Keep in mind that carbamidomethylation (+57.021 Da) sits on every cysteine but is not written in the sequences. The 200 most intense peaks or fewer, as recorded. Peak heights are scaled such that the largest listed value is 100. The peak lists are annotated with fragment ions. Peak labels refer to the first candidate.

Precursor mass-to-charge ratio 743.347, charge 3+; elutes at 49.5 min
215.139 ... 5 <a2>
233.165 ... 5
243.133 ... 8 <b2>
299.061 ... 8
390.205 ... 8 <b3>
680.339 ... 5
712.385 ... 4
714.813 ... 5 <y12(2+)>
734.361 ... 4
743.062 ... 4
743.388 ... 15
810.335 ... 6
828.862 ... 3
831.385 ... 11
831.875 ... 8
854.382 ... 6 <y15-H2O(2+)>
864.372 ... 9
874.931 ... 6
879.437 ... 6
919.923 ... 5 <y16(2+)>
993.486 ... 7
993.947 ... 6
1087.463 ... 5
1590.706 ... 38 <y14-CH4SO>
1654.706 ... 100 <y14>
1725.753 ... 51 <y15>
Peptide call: ELFIAPEGM(ox)HTGQFVYCGR, highly likely
Elemental formula: C99H146N26O29S2
Theoretical neutral mass: 2227.0190 Da
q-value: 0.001

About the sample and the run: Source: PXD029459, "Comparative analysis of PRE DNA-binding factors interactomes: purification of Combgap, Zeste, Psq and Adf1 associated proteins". Sample source (organism): Drosophila melanogaster. Affinity purification coupled to mass spectrometry was used to identify proteins associated with four Polycomb Response Element DNA-binding factors (Combgap, Psq, Zeste and Adf1) in Drosophila. Nuclear extracts from S2 cells were immunoprecipitated with polyclonal antibodies against each factor or with non-immune rabbit IgG as a control, each in triplicate. S2 nuclear extract immunoprecipitated with antibody-coupled protein A Sepharose, SDS elution, TCA precipitation, SDC reduction/alkylation, trypsin digestion, SDB-RPS StageTip cleanup; nanoLC C18 reverse phase, Orbitrap Fusion Lumos, DDA with HCD. Conditions of this sample: strain: S2 cells; material: nuclear extract; extract: immunoprecipitation eluate. Protein cleavage by trypsin. MS instrument: Orbitrap Fusion Lumos.